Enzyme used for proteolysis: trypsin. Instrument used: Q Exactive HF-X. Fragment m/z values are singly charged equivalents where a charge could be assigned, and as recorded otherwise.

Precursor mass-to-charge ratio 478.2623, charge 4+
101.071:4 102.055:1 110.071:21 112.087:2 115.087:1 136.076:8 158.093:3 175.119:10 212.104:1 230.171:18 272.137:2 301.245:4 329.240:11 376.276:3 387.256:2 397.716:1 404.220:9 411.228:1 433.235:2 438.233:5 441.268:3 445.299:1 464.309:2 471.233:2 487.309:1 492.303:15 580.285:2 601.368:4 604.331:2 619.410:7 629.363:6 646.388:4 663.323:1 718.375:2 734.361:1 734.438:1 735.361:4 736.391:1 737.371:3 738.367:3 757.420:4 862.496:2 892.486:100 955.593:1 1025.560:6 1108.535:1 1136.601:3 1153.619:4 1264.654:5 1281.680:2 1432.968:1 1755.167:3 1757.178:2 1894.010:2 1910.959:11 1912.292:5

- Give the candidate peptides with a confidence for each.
  [+229.1629]-VYHQQYQDK[+229.1629]SR
Assignment confidence: 99%

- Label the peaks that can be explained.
  * 101.071 = imm Q
* 110.071 = imm H
* 112.087 = imm R-NH3
* 136.076 = imm Y
* 158.093 = y1-NH3
* 175.119 = y1
* 230.171 = cleaved tag
* 301.245 = a1
* 329.240 = b1
* 464.309 = a2
* 492.303 = b2
* 601.368 = a3
* 619.410 = y3
* 629.363 = b3
* 734.438 = y4
* 757.420 = b4
* 862.496 = y5
* 1025.560 = y6
* 1136.601 = y7-NH3
* 1153.619 = y7
* 1264.654 = y8-NH3
* 1281.680 = y8

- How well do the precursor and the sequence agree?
  The error is -0.6 ppm relative to the theoretical m/z of 478.2626.

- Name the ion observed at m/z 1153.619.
  m/z 1153.619, ion y7, the last 7 residues (QYQDKSR), charge 1+.

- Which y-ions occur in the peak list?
  y1, y3, y4, y5, y6, y7 and y8.

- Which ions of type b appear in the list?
  b1, b2, b3 and b4.